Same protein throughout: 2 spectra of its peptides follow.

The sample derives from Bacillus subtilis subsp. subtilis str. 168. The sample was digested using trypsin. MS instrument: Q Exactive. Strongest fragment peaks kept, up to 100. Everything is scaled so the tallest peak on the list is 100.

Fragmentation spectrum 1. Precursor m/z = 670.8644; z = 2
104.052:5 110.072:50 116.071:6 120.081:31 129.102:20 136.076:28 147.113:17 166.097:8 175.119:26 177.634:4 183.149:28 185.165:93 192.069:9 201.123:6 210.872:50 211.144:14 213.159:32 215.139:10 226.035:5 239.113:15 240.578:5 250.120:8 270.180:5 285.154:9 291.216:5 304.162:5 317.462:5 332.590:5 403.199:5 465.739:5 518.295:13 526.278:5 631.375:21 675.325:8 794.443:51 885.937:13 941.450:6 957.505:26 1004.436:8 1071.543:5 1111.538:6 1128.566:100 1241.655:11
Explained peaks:
175.119 → y1
304.162 → y2
518.295 → y4
631.375 → y5
794.443 → y6
957.505 → y7
1071.543 → y8
1128.566 → y9
1241.655 → y10
213.159 → b2
270.180 → b3
1111.538 → y9-NH3
185.165 → a2
215.139 → internal-LT
285.154 → internal-LGN
136.076 → imm Y
Possible sequences:
1. VLGNYYLTLER (0.99)

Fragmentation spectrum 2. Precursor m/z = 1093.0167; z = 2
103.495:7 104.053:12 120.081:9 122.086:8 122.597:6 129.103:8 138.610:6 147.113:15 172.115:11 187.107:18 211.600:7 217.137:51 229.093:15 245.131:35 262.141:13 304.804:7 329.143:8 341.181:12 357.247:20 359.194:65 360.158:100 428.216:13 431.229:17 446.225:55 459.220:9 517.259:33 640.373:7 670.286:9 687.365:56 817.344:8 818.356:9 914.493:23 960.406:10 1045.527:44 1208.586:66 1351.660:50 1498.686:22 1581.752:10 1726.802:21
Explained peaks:
147.113 → y1
262.141 → y2
359.194 → y3
446.225 → y4
517.259 → y5
687.365 → y7
914.493 → y9
1045.527 → y10
1208.586 → y11
1351.660 → y12
1726.802 → y15
245.131 → b2
360.158 → b3
459.220 → b4
1498.686 → b12
129.103 → y1-H2O
341.181 → y3-H2O
428.216 → y4-H2O
670.286 → b6-NH3
817.344 → b7-NH3
960.406 → b8-NH3
217.137 → a2
431.229 → a4
229.093 → internal-NN
329.143 → internal-DVN
104.053 → imm M
120.081 → imm F
Possible sequences:
1. MLDVNNFE[Methyl]YMNIGLASPDK (0.90)

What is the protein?
DNA-directed RNA polymerase subunit beta' (rpoC, P37871).

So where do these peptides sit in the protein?
MLDVNNFEYMNIGLASPDK (1-19), VLGNYYLTLER (496-506).

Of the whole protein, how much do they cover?
They cover 30 of 1199 residues (3%).